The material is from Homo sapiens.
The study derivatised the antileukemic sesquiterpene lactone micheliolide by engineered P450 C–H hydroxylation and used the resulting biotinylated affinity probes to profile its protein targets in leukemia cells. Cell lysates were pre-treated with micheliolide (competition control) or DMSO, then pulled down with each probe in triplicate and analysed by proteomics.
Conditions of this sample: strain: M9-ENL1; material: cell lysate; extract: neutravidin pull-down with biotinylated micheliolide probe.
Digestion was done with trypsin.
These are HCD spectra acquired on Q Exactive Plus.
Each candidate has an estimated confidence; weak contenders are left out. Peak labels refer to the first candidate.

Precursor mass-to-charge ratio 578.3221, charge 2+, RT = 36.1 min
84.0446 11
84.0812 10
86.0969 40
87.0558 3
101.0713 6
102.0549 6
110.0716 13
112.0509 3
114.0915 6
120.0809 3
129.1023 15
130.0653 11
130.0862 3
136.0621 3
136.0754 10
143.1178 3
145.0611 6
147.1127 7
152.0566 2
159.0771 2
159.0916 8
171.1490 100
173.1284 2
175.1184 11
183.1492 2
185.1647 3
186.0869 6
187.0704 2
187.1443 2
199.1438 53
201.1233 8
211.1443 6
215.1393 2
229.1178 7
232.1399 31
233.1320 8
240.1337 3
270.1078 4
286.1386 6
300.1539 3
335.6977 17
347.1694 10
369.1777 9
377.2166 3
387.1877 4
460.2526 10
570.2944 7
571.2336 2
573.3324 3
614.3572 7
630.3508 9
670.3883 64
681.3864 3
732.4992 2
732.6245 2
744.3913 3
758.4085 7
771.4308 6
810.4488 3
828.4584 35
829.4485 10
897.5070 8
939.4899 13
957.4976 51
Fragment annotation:
84.0446  imm. E-H2O
86.0969  imm. L/I
102.0549  imm. E
159.0771  int. GT
171.1490  a2
175.1184  y1
183.1492  int. PL-CO
187.0704  int. EG
199.1438  b2
201.1233  int. VE-CO
211.1443  int. PL
229.1178  int. VE
232.1399  y2
286.1386  int. VEG
335.6977  y6++
347.1694  y3
377.2166  y7-H2O++
387.1877  int. VEGT
460.2526  y4
573.3324  y5
670.3883  y6
771.4308  y7
810.4488  y8-H2O
828.4584  y8
939.4899  y9-H2O
957.4976  y9
Plausible peptides:
  VVEGTPLIDGR (0.99)
Modifications: none
Formula: C50H86N14O17
Calculated mass: 1154.6295 Da
Precursor mass error: +0.1 ppm
Backbone bonds with an ion: 9 of 10
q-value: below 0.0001
Source protein: Delta(14)-sterol reductase LBR (LBR, Q14739)
Location: 280-290
Organism: Homo sapiens
Neutral mass: 1154.630 Da